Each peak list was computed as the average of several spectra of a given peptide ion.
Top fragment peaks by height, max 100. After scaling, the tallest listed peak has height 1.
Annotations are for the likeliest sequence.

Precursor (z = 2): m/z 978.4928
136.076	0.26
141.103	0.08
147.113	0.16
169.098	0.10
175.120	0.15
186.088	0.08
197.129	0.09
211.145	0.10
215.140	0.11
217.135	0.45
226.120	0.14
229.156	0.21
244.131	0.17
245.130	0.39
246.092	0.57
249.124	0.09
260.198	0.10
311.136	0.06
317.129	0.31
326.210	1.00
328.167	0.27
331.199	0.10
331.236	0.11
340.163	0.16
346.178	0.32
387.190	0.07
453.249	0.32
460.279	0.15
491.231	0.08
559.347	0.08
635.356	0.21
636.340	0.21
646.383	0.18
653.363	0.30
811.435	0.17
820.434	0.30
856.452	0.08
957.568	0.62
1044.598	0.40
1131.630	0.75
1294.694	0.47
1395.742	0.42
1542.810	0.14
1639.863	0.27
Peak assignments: y1 +K at 147.113, y2 +L at 260.198, y3 +A at 331.236, y4 +E at 460.279, y5 +V at 559.347, y6 +S at 646.383, y9 +PTL at 957.568, y10 +S at 1044.598, y11 +S at 1131.630, y12 +Y at 1294.694, y13 +T at 1395.742, y14 +F at 1542.810, y15 +P at 1639.863, y15²⁺ at 820.434, b2 +MN at 246.092, b3 +A at 317.129, y15-H2O²⁺ at 811.435, internal-AP-CO at 141.103, internal-AP at 169.098, internal-NA at 186.088, internal-TL-H2O at 197.129, internal-TL at 215.140, internal-PF-CO at 217.135, internal-PF at 245.130, internal-FT at 249.124, internal-PFT-H2O at 328.167, internal-PFT at 346.178, internal-SVEA at 387.190, Y immonium at 136.076
Likeliest peptide: MNAPFTYSSPTLSVEALK
Estimated probability: 0.99
Next best: none
Mods: none
Calculated monoisotopic mass: 1954.9710 Da
Explained intensity: 69%
Bond coverage: 14 of 17
Protein: Glycogen phosphorylase (glgP, P0AC86)
Location: 1-18
Protein's organism: Escherichia coli
Order not shown by the fragments: M1-N2, P10-L12

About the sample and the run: Sampled organism(s): Escherichia coli. Method used for fragmentation: HCD.